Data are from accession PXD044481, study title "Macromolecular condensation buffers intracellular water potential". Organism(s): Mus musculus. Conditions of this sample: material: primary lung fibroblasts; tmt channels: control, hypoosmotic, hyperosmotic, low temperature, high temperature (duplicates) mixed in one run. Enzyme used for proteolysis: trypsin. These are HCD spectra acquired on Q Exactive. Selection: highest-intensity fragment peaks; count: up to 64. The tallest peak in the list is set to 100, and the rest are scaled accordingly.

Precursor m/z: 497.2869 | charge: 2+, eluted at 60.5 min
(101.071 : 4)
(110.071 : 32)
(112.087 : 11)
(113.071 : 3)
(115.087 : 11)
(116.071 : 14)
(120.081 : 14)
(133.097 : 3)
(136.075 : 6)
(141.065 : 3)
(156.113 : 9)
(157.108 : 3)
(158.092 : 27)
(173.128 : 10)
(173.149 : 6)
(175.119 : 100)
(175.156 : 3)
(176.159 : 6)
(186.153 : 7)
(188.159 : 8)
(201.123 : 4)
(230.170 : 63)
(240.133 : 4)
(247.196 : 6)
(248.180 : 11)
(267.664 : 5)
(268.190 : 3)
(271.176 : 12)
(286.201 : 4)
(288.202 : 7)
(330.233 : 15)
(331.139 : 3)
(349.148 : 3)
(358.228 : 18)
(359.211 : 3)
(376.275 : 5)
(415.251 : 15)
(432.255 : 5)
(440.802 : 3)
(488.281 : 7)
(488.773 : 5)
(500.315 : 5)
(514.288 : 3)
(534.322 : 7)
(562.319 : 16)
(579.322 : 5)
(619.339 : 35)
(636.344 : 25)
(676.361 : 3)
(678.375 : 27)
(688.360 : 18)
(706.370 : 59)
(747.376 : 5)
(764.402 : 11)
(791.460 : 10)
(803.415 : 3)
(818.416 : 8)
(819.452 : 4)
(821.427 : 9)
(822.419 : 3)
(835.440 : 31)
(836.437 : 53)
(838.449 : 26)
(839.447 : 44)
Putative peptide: (tmt)-QGFGSIR
Match probability: 0.80
Lower-ranked matches: (tmt)-QGFGSLR [0.20]
Peak annotations for the leading candidate: 175.119 (y1) | 288.202 (y2) | 432.255 (y4) | 579.322 (y5) | 636.344 (y6) | 358.228 (b1) | 415.251 (b2) | 562.319 (b3) | 619.339 (b4) | 706.370 (b5) | 819.452 (b6) | 157.108 (y1-H2O) | 158.092 (y1-NH3) | 271.176 (y2-NH3) | 688.360 (b5-H2O) | 330.233 (a1) | 534.322 (a3) | 678.375 (a5) | 791.460 (a6) | 488.281 (prec-H2O++) | 488.773 (prec-NH3++) | 173.128 (internal-SI-CO) | 201.123 (internal-SI) | 349.148 (internal-GFGS) | 101.071 (immonium Q) | 112.087 (immonium R-NH3) | 120.081 (immonium F) | 230.170 (intact tag)